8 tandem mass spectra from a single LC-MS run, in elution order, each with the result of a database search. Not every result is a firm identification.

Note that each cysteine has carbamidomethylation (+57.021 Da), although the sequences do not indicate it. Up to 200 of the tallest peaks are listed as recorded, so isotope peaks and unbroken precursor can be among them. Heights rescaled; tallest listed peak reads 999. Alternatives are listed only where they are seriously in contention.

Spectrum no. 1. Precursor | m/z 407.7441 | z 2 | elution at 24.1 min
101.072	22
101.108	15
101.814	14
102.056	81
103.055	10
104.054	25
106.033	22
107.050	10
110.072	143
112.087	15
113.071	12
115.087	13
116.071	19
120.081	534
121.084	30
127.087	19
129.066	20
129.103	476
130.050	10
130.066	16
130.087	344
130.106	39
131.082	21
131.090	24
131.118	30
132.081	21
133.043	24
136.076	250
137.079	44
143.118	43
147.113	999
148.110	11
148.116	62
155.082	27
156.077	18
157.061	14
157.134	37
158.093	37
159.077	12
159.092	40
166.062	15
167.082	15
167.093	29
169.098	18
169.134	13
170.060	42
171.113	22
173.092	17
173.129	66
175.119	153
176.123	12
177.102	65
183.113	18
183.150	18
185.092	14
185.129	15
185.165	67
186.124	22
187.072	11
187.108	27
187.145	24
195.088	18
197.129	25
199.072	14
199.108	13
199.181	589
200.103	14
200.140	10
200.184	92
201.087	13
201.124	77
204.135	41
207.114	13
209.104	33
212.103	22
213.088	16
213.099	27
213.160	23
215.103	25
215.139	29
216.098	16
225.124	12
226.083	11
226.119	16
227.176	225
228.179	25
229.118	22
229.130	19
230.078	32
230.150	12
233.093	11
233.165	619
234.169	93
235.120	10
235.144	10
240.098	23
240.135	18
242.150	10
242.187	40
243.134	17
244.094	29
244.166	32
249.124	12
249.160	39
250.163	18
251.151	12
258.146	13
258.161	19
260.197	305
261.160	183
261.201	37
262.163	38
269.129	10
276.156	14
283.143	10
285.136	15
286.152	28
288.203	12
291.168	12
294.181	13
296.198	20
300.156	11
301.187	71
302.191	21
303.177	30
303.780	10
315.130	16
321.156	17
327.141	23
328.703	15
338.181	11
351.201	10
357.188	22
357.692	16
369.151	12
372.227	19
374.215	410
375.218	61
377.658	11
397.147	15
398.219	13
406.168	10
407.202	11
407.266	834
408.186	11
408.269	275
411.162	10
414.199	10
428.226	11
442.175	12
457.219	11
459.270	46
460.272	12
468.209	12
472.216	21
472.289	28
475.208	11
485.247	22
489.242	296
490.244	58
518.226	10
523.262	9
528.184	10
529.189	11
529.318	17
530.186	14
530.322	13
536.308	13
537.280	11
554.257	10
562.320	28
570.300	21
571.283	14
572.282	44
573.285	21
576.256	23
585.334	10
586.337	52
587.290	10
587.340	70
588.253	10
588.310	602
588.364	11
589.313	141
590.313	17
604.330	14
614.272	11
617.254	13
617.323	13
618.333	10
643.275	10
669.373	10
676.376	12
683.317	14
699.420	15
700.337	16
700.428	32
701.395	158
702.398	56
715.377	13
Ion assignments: y1 175.119 | y3 303.177 | y4 374.215 | y5 489.242 | y6 588.310 | y7 701.395 | y7++ 351.201 | b2 227.176 | y1-NH3 158.093 | y2-NH3 229.130 | y3-NH3 286.152 | y4-NH3 357.188 | y5-NH3 472.216 | y6-H2O 570.300 | y6-NH3 571.283 | a2 199.181 | int AGA 200.103 | int DAG 244.094 | int DAGA 315.130 | immonium R-NH3 112.087 | y1 isotope 176.123 | a2 isotope 200.184 | b2 isotope 228.179 | y4 isotope 375.218 | y5 isotope 490.244 | y6 isotope 589.313 | y6 2nd isotope 590.313 | y7 isotope 702.398
What it could be:
1. LLVDAGAR, probability 0.95
Modified residues: none; Chemical formula: C35H63N11O11; Error: +3.4 ppm

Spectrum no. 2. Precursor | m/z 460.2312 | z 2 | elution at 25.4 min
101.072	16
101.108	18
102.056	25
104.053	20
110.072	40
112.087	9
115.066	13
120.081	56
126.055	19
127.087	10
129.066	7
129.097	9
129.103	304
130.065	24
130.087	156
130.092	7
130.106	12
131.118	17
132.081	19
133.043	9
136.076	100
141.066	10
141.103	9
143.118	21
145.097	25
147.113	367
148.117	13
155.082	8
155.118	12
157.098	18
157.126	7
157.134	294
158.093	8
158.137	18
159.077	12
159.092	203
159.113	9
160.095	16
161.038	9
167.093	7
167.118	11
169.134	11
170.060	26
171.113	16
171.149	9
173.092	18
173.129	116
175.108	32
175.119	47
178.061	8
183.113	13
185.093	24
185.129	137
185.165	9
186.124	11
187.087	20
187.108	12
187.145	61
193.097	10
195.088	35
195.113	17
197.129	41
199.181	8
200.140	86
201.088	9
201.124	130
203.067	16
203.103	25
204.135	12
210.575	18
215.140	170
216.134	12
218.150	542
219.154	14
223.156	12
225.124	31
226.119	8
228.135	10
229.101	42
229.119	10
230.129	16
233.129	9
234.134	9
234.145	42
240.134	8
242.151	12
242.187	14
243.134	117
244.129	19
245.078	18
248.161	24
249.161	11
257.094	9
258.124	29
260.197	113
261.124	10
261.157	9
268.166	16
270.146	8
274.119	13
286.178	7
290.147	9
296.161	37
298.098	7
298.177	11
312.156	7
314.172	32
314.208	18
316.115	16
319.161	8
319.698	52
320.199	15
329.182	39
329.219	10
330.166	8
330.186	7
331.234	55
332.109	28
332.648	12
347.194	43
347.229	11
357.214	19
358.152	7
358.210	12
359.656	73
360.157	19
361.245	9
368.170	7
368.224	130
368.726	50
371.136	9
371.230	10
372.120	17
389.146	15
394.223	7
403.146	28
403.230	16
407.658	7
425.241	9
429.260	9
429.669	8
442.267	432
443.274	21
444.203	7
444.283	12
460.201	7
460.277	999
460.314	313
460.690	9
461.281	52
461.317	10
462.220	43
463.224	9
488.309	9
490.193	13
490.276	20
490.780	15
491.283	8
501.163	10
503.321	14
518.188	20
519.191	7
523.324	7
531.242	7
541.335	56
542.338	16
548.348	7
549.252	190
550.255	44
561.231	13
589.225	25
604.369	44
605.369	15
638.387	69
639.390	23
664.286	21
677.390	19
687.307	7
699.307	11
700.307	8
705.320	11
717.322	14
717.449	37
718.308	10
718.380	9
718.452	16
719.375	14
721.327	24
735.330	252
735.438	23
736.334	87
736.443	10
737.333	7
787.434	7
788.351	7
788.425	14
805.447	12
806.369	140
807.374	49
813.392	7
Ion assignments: y1 147.113 | y2 218.150 | y3 347.194 | y4 462.220 | y5 549.252 | y6 735.330 | y6++ 368.170 | y7 806.369 | b2 185.129 | y1-H2O 129.103 | y1-NH3 130.087 | y2-H2O 200.140 | y2-NH3 201.124 | y3-H2O 329.182 | y3-NH3 330.166 | y5-H2O 531.242 | y6-H2O 717.322 | y6-NH3 718.308 | y6-NH3++ 359.656 | y7-H2O 788.351 | b2-H2O 167.118 | a2 157.134 | int EA-CO 173.092 | int EA 201.088 | int SD 203.067 | int AW-CO 230.129 | int DE 245.078 | int AW 258.124 | int WS 274.119 | int DEA 316.115 | int SDE 332.109 | int WSD-H2O 371.136 | int WSD 389.146 | int SDEA 403.146 | int WSDE 518.188 | immonium K 101.108 | immonium E 102.056 | immonium W 159.092 | y1 isotope 148.117 | a2 isotope 158.137 | immonium W isotope 160.095 | y2 isotope 219.154 | y3-H2O isotope 330.186 | y6-NH3++ isotope 360.157 | y4 isotope 463.224 | int WSDE isotope 519.191 | y5 isotope 550.255 | y6 isotope 736.334 | y6 2nd isotope 737.333 | y7 isotope 807.374
What it could be:
1. LAWSDEAK, probability 0.99
Modified residues: none; Chemical formula: C41H62N10O14; Error: +3.4 ppm

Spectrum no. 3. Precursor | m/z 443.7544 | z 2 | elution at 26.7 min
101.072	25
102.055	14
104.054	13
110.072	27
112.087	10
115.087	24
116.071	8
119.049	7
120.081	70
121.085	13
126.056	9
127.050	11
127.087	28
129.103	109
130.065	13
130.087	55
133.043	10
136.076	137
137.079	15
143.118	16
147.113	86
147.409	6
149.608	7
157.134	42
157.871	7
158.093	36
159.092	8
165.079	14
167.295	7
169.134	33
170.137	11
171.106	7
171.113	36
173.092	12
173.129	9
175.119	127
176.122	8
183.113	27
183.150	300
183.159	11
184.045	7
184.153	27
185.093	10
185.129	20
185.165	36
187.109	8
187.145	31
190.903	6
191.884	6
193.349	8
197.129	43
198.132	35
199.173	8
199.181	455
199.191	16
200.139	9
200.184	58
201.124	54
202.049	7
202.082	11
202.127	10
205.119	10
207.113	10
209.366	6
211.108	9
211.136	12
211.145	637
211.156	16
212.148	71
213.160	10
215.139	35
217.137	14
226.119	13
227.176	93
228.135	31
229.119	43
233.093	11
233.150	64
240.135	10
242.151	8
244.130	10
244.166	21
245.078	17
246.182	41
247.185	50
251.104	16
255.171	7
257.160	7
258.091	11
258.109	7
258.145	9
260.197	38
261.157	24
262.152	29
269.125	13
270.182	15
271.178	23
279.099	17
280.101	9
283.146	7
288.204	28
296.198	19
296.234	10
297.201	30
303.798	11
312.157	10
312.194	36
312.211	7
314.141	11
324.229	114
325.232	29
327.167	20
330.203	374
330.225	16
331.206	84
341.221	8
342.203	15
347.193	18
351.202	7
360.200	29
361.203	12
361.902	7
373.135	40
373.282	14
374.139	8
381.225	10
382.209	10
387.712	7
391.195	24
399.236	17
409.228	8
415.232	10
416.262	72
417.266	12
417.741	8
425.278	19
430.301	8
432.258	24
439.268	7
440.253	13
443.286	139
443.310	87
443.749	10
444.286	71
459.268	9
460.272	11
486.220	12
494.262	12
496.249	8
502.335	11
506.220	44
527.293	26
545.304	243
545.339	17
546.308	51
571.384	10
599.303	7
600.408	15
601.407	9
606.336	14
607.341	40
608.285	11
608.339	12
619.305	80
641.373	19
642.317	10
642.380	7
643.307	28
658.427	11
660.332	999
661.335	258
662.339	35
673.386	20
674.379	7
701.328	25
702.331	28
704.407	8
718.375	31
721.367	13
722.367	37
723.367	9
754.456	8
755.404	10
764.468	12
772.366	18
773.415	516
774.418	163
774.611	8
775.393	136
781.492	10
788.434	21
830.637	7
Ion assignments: y1 175.119 | y2 288.204 | y3 416.262 | y4 545.304 | y5 660.332 | y6 773.415 | b2 227.176 | b3 342.203 | b5 599.303 | y1-NH3 158.093 | y2-NH3 271.178 | y3-NH3 399.236 | y4-H2O 527.293 | y5-H2O 642.317 | y5-NH3 643.307 | y6-H2O 755.404 | a2 199.181 | int LD-CO 201.124 | int LD 229.119 | int QL 242.151 | int DE 245.078 | int EQ 258.109 | int DEQ 373.135 | int LDEQ 486.220 | immonium Q 101.072 | immonium E 102.055 | immonium R-NH3 112.087 | y1 isotope 176.122 | a2 isotope 200.184 | int LD-CO isotope 202.127 | int DEQ isotope 374.139 | y3 isotope 417.266 | y4 isotope 546.308 | y5 isotope 661.335 | y5 2nd isotope 662.339 | y6 isotope 774.418
What it could be:
1. ILDEQLR, probability 0.95
Modified residues: none; Chemical formula: C38H67N11O13; Error: +2.6 ppm

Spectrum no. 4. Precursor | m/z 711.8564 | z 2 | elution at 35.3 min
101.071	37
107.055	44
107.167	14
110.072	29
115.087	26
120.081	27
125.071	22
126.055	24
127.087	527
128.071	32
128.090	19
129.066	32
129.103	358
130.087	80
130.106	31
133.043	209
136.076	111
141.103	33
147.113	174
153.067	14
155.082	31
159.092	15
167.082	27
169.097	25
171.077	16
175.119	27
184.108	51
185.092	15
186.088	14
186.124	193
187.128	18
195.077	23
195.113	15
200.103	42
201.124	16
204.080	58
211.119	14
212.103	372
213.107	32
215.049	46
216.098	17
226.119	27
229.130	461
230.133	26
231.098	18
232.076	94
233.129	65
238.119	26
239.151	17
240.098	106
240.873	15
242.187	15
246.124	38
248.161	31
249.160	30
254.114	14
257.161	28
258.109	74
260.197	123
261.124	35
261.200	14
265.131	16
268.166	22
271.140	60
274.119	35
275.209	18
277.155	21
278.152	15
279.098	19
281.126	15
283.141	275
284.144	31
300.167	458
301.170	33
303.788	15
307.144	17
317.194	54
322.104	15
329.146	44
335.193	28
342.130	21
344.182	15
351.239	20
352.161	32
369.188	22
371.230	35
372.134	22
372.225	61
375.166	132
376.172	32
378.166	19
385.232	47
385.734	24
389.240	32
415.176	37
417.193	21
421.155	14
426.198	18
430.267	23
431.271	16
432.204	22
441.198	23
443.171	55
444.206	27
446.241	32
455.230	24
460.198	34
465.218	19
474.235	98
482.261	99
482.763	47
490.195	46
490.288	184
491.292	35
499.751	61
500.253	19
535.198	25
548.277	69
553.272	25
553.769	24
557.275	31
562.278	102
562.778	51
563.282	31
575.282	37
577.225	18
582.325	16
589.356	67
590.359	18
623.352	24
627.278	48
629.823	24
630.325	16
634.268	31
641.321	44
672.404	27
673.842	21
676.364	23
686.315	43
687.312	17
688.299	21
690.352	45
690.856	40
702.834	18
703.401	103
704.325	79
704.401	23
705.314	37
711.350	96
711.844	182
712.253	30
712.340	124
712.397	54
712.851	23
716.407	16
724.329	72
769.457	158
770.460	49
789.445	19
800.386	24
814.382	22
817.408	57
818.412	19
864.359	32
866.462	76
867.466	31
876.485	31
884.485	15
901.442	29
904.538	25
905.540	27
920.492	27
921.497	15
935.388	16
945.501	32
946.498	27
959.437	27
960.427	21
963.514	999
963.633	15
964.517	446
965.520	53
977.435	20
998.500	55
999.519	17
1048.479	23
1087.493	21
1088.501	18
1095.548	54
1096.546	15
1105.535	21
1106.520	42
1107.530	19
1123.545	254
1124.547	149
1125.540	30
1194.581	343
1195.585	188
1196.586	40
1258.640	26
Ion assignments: none made
What it could be: unknown

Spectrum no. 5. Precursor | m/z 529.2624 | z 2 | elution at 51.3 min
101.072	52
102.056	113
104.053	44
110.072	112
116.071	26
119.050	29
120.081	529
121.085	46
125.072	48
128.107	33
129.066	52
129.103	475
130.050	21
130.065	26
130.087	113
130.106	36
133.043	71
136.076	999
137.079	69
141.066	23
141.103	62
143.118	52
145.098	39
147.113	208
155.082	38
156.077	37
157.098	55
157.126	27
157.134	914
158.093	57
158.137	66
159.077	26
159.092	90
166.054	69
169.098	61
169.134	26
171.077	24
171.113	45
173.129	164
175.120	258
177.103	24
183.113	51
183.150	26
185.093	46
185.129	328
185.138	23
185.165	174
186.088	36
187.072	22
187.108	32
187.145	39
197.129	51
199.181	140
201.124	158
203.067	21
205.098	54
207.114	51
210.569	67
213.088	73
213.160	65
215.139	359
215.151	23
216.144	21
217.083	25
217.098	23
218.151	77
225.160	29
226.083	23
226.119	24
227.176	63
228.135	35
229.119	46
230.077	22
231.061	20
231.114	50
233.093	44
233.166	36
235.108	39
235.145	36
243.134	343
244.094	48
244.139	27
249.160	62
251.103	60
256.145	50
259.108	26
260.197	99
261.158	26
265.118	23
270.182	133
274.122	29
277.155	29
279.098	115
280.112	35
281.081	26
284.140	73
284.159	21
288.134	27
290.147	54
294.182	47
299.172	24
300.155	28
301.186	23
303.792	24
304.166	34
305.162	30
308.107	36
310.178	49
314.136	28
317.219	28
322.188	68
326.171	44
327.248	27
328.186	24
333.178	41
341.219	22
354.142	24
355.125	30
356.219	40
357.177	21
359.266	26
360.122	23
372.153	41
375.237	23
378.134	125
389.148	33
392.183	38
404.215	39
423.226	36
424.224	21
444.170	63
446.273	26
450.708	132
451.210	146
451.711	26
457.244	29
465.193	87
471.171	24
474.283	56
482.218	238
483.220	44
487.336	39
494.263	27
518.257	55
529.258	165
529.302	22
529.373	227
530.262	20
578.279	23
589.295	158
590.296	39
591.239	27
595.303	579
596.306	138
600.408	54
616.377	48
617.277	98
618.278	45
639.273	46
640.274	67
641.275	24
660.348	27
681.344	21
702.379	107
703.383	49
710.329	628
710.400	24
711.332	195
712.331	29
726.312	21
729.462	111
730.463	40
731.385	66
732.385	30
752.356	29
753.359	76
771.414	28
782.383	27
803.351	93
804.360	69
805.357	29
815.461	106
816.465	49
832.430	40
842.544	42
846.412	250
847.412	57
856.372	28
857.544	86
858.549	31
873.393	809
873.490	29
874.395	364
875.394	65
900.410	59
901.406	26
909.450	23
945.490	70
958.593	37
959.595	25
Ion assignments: none made
What it could be: unknown

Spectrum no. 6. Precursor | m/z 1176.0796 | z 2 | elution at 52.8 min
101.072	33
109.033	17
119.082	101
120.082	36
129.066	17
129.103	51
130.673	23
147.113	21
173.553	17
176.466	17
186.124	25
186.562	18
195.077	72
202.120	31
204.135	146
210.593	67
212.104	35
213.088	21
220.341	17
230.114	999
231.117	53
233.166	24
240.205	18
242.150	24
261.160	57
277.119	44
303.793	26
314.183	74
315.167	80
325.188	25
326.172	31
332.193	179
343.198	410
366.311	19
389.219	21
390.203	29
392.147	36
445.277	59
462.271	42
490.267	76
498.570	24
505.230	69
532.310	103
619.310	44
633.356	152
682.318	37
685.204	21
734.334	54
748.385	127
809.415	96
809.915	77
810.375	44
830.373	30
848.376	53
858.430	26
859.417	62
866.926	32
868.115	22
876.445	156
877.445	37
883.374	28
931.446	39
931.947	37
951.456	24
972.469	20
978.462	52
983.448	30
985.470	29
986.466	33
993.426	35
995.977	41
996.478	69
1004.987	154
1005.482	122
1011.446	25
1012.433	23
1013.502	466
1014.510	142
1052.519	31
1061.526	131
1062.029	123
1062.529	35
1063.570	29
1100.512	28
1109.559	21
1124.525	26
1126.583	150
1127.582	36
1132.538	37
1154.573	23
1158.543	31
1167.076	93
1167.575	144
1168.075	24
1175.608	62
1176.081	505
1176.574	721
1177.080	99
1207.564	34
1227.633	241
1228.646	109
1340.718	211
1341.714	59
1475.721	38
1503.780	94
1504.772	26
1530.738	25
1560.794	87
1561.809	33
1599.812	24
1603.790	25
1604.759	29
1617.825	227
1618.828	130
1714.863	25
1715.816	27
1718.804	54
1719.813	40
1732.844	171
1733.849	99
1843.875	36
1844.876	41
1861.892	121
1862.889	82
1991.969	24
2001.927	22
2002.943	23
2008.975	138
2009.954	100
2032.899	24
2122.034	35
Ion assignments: none made
What it could be: no reliable match

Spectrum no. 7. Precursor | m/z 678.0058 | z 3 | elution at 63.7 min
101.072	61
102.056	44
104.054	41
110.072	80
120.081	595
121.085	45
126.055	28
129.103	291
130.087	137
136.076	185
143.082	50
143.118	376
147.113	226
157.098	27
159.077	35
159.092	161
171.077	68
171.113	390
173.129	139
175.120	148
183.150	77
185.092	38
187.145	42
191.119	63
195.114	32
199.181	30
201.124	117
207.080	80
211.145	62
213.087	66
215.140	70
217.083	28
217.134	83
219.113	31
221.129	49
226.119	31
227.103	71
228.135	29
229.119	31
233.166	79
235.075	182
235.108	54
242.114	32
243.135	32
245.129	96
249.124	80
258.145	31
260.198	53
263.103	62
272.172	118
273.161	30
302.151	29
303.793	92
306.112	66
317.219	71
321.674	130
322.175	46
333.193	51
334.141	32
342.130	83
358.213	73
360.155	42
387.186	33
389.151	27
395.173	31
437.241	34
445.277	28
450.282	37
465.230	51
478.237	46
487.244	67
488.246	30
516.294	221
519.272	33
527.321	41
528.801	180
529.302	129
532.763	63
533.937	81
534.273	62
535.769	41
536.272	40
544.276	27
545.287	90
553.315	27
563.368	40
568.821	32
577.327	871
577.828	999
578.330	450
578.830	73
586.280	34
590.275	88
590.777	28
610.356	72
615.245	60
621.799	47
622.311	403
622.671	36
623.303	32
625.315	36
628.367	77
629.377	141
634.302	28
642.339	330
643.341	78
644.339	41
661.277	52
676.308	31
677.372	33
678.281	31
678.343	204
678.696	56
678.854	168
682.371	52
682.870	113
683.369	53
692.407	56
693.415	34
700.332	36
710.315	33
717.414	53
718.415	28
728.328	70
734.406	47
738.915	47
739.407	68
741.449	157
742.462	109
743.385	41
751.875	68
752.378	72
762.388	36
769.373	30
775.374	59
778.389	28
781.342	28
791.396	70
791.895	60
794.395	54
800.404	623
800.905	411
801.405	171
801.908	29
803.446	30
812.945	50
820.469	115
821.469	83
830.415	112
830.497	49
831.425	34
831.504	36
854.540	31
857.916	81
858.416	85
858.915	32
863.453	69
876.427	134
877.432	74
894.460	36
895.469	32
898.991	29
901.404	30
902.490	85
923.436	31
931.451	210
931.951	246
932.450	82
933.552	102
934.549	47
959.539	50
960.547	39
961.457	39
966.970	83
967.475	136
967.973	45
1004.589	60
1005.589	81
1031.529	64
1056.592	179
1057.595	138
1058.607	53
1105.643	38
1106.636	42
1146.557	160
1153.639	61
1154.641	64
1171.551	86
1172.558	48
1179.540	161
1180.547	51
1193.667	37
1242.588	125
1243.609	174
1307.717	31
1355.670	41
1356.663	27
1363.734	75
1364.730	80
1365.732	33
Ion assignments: none made
What it could be: none found
Some peaks fit a peptide that may have been co-isolated: SLPPEIGELTGLK (2+, m/z 677.39): y1 147.113 | b2 201.124 | y2 260.198 | y3 317.219 | y7 717.414 | y8 830.497 | y9 959.539 | y10 1056.592 | y11 1153.639

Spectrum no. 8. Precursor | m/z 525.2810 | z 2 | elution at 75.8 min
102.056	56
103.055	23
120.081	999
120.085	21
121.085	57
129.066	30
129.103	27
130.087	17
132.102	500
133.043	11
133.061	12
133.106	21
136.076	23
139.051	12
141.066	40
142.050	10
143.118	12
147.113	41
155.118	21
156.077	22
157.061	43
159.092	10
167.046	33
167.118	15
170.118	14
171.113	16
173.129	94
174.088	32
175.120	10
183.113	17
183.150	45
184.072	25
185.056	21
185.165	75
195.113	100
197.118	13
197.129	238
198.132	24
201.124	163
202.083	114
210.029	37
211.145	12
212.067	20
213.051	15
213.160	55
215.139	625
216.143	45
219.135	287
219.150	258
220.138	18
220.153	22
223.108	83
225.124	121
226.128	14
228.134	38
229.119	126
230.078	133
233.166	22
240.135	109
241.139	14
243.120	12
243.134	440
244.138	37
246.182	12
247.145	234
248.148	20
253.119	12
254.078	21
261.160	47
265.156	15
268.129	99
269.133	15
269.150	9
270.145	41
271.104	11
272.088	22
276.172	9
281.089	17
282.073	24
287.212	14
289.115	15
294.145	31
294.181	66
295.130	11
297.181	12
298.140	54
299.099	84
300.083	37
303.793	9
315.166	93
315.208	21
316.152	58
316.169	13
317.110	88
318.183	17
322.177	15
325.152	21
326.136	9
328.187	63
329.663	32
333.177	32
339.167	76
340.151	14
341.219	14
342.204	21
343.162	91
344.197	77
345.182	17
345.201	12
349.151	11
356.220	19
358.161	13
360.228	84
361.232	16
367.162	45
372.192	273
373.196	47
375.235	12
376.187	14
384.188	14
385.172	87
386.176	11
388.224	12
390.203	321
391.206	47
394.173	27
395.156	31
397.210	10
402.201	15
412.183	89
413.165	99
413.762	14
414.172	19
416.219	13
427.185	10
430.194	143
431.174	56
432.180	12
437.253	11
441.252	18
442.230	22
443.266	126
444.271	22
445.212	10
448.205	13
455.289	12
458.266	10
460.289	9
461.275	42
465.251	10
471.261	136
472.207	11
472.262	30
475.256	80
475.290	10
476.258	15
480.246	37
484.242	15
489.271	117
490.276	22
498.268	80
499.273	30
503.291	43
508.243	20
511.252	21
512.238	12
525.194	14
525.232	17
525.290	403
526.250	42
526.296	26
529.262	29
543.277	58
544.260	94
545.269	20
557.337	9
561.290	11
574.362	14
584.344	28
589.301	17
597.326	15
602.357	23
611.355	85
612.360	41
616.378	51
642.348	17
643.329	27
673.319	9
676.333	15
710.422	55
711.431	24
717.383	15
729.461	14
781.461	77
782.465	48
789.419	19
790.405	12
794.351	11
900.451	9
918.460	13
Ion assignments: none made
What it could be: unidentified

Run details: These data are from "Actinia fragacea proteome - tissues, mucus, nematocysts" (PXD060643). The biological material was derived from Actinia fragacea. Sample details: extract: SDT buffer protein extract, trypsin digest. Cleavage enzyme: trypsin. Peptides were fragmented with HCD and the spectra were recorded on Q Exactive HF.